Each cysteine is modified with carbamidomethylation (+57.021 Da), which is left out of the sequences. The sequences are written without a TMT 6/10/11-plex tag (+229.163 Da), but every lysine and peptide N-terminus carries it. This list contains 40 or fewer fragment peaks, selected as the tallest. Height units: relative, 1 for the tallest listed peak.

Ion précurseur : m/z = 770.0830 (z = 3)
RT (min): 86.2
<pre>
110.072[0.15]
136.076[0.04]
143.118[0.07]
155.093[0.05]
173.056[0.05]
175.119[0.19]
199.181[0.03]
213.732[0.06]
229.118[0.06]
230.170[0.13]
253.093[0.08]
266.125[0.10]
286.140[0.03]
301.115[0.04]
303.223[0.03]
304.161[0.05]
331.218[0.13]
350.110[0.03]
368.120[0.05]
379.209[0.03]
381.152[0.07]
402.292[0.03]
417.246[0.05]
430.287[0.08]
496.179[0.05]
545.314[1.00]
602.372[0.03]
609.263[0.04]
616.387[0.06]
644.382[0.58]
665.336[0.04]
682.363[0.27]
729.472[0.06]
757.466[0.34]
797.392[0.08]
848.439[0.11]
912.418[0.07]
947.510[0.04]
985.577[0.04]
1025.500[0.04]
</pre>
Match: TVDVLIN(+0.98)GAGILDDHQIER 0.90; alternatively TVDVLIN(+0.98)GAGILDDQHIER 0.05
Modifications: deamidation on N7; Chemical formula: C97[13C]4H167N26[15N]O34; Monoisotopic mass: 2307.2273 Da; Explained intensity: 89%; Backbone bonds with an ion: 13 of 18; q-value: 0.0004; Order taken from the database: I6-N7, G8-I11, H15-Q16
Peaks accounted for, taking the likeliest candidate:
<pre>
110.072[0.15] "imm. H"
136.076[0.04] "none"
143.118[0.07] "none"
155.093[0.05] "none"
173.056[0.05] "int N(+0.98)G"
175.119[0.19] "y1"
199.181[0.03] "none"
213.732[0.06] "none"
229.118[0.06] "int IN(+0.98)"
230.170[0.13] "tag ion"
253.093[0.08] "int DH"
266.125[0.10] "int HQ"
286.140[0.03] "int IN(+0.98)G"
301.115[0.04] "int N(+0.98)GAG"
303.223[0.03] "a1"
304.161[0.05] "y2"
331.218[0.13] "b1"
350.110[0.03] "none"
368.120[0.05] "int DDH"
379.209[0.03] "int HQI"
381.152[0.07] "int DHQ"
402.292[0.03] "a2"
417.246[0.05] "y3"
430.287[0.08] "b2"
496.179[0.05] "int DDHQ"
545.314[1.00] "b3"
602.372[0.03] "none"
609.263[0.04] "none"
616.387[0.06] "a4"
644.382[0.58] "b4"
665.336[0.04] "y5-NH3"
682.363[0.27] "y5"
729.472[0.06] "a5"
757.466[0.34] "b5"
797.392[0.08] "y6"
848.439[0.11] "none"
912.418[0.07] "y7"
947.510[0.04] "none"
985.577[0.04] "b7"
1025.500[0.04] "y8"
</pre>

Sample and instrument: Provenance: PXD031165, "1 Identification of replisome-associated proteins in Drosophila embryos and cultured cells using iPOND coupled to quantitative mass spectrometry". Sample species: Drosophila melanogaster. Conditions of this sample: material: whole embryos; time: 3-5 h after egg laying (post-MZT); extract: iPOND streptavidin pull-down of EdU-labelled nascent chromatin; multiplexed conditions: EdU pulse and thymidine chase replicates. The digestion used trypsin. Peptide fragmentation: HCD.